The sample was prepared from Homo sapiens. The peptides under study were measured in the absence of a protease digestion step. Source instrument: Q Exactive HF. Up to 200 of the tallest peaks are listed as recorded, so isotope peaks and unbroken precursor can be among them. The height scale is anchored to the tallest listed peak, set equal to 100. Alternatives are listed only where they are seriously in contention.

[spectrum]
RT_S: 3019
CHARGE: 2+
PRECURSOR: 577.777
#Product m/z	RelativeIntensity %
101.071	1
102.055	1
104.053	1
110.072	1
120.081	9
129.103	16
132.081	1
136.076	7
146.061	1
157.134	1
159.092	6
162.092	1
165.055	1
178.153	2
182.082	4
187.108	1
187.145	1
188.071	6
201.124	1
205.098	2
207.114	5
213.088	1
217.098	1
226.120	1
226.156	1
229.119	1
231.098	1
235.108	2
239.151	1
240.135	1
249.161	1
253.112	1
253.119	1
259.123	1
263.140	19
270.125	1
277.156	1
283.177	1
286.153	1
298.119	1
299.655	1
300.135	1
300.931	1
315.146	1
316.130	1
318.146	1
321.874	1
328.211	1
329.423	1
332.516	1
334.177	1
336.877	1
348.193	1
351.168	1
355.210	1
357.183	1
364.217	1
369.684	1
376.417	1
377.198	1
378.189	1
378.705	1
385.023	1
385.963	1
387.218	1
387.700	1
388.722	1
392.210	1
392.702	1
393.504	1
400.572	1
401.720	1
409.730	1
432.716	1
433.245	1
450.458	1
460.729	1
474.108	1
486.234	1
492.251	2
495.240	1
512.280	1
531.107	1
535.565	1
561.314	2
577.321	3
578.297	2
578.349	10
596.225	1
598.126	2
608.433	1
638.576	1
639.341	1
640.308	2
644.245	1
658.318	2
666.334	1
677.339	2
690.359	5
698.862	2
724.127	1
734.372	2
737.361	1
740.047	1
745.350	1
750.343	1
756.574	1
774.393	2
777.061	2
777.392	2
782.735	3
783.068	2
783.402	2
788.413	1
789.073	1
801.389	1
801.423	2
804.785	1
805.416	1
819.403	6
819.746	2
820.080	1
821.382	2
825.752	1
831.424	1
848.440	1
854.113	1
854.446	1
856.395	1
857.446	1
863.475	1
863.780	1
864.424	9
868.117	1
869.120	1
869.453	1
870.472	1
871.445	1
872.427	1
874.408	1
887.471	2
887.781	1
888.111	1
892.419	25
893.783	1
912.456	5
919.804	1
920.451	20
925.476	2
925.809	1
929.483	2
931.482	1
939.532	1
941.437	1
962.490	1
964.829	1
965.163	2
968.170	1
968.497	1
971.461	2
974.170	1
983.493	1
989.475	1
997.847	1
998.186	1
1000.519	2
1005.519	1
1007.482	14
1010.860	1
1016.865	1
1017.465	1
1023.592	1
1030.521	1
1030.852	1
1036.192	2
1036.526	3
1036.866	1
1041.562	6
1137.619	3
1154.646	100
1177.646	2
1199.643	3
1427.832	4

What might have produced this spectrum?
FSTEERAAPF
How sure: 99%

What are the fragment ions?
* 263.140 = y2
* 334.177 = y3
* 561.314 = y5
* 690.359 = y6
* 819.403 = y7
* 920.451 = y8
* 460.729 = y8 2+
* 1007.482 = y9
* 235.108 = b2
* 750.343 = b6
* 821.382 = b7
* 892.419 = b8
* 989.475 = b9
* 495.240 = b9 2+
* 801.389 = y7-H2O
* 217.098 = b2-H2O
* 318.146 = b3-H2O
* 874.408 = b8-H2O
* 971.461 = b9-H2O
* 486.234 = b9-H2O 2+
* 207.114 = a2
* 864.424 = a8
* 240.135 = AAP internal
* 102.055 = imm. E
* 120.081 = imm. F